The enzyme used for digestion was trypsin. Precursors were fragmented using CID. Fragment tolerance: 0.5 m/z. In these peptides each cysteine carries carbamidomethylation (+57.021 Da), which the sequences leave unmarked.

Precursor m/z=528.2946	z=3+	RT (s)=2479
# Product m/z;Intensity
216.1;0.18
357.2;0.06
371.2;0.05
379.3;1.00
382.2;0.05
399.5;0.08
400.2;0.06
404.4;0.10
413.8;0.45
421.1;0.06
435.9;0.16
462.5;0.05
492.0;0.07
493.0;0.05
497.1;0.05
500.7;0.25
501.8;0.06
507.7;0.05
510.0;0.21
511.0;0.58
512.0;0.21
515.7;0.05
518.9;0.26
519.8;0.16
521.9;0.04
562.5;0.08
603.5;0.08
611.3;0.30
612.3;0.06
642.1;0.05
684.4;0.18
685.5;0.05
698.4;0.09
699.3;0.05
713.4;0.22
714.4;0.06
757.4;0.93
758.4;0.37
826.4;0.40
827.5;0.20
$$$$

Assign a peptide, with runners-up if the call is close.
1. SKPSEIALPVTDPTK [firm, 99%]

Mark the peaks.
b2+ = 216.1, b7++ = 357.2, y7++ = 379.3, b4-H2O+ = 382.2, b4+ = 400.2, b8++ = 413.8, y8++ = 435.9, y10-H2O++ = 518.9, b11++ = 562.5, y13++ = 684.4, b7+ = 713.4, b7+ isotope = 714.4, y7+ = 757.4, y7+ isotope = 758.4, b8+ = 826.4, b8+ isotope = 827.5